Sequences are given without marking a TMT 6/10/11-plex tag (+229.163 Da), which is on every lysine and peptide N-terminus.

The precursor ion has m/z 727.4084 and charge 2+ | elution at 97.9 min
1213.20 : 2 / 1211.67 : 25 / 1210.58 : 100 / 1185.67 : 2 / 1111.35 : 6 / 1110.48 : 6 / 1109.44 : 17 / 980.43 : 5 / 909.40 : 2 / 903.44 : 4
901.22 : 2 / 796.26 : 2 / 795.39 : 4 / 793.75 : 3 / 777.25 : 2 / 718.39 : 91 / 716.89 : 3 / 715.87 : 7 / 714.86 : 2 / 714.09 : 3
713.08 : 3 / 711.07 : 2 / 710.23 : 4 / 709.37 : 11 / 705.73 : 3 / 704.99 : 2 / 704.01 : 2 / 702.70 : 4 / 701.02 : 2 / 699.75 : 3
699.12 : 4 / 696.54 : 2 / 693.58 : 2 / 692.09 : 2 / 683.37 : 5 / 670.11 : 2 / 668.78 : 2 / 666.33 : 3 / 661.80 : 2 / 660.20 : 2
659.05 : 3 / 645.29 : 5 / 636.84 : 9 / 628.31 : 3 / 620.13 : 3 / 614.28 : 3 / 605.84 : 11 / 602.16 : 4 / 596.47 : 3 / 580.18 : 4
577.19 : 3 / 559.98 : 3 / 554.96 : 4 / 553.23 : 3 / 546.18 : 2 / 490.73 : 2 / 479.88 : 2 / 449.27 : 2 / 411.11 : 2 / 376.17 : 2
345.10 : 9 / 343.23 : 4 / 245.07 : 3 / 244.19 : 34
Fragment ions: 244.19: y2, 345.10: y3, 659.05: y6, 343.23: b1, 553.23: b3, 666.33: b4, 795.39: b5, 980.43: b7, 1109.44: b8, 1210.58: b9, 718.39: p-H2O++, 796.26: b5 M+1, 1110.48: b8 M+1, 1211.67: b9 M+1
Candidate peptides:
* LPLLENAETPQ, secure, 99%
Molecular formula: C62[13C]4H109N14[15N]O21; Calculated mass: 1452.8027 Da; Error: -0.3 ppm; Intensity explained: 65%; From protein: Son of sevenless homolog 2 (SOS2, Q07890); Position in protein: 1322-1332

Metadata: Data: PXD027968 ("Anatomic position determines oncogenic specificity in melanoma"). The sample under study is from Homo sapiens. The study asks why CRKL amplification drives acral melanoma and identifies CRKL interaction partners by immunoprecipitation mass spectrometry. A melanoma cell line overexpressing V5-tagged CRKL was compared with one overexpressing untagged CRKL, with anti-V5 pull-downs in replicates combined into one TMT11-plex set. Recorded for this sample: strain: WM3918; material: melanoma cells; genotype: CRKL overexpression; extract: anti-V5 immunoprecipitation; multiplexed groups: V5-tagged CRKL bait (6 replicates) and untagged CRKL control (5 replicates). The proteins were cleaved with trypsin. How were the spectra acquired? On Orbitrap Fusion Lumos, using CID. Low-resolution MS/MS; allow 0.5 m/z on fragment masses.